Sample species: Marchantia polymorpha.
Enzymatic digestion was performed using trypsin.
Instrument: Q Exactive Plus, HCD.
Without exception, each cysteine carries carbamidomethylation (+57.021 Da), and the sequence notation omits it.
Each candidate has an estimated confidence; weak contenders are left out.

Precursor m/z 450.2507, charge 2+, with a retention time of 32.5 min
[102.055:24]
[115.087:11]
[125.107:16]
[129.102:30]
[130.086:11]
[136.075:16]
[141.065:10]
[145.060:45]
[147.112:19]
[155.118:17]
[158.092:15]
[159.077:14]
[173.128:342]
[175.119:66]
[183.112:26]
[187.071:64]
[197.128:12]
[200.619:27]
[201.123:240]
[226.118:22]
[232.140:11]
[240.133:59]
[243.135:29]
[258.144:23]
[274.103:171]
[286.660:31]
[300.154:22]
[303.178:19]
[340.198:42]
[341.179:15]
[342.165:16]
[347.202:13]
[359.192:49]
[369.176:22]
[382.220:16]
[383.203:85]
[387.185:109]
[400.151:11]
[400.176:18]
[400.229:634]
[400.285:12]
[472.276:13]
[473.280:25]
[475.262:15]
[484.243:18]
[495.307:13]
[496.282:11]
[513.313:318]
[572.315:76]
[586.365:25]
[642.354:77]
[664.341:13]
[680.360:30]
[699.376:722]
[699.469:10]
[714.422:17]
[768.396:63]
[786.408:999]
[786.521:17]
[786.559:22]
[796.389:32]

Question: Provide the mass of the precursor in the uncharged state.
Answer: Evaluating 2 × (m/z − 1.00728) gives 898.487 Da.

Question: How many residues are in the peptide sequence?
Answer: Its length is 9 residues.

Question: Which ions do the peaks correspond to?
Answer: y8 = 786.41, y7 = 699.38, y4 = 400.23, a2 = 173.13, y5 = 513.31, b2 = 201.12, int SGE = 274.10, b4 = 387.19, y4-NH3 = 383.20, y6 = 642.35, y1 = 175.12, int GE = 187.07, y8-H2O = 768.40, b3-H2O = 240.13, a4 = 359.19, int SG = 145.06, int EL = 243.14, y4 2+ = 200.62, b2-H2O = 183.11, E immonium = 102.06, b3 = 258.14, int GEL = 300.15, b4-H2O = 369.18, int PAG = 226.12, y3 = 303.18, y4-H2O = 382.22, y1-NH3 = 158.09, int GE-CO = 159.08, y5-NH3 = 496.28, y2 = 232.14

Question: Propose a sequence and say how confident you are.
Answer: ISGELPAGR, confident, 99%

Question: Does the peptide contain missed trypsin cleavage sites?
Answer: None were missed.

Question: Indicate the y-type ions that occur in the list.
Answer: y1, y2, y3, y4, y5, y6, y7 and y8.

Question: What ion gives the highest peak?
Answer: m/z 786.408 is due to y8, that is, the last 8 residues (SGELPAGR), charge 1+.